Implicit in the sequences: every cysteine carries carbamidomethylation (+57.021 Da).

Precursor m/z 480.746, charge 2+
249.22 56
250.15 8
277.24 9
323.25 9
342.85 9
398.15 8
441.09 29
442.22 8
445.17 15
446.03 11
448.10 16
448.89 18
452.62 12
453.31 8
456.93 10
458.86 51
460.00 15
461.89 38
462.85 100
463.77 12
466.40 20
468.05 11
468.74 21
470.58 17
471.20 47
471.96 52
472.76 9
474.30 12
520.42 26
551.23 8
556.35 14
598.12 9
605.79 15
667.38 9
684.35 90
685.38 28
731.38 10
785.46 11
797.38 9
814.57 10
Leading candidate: YIKDYMK, likely, 80%
Observed mass: 959.477 Da
Assignments: a2 = 249.22, b2 = 277.24, y3 = 441.09, y3 M+1 = 442.22, precursor-H2O²⁺ = 471.96, b4 = 520.42, y4 = 556.35, y5-NH3 = 667.38, y5 = 684.35, y5 M+1 = 685.38, y6 or b6-NH3 = 797.38, b6 = 814.57

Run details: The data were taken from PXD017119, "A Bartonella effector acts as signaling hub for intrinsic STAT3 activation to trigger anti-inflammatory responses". The biological material was derived from Mus musculus. Conditions of this sample: strain: JAWS II; extract: TiO2 phosphopeptide enrichment. Spectrometer: LTQ Orbitrap Elite. MS2 resolution: low (0.5 m/z tolerance).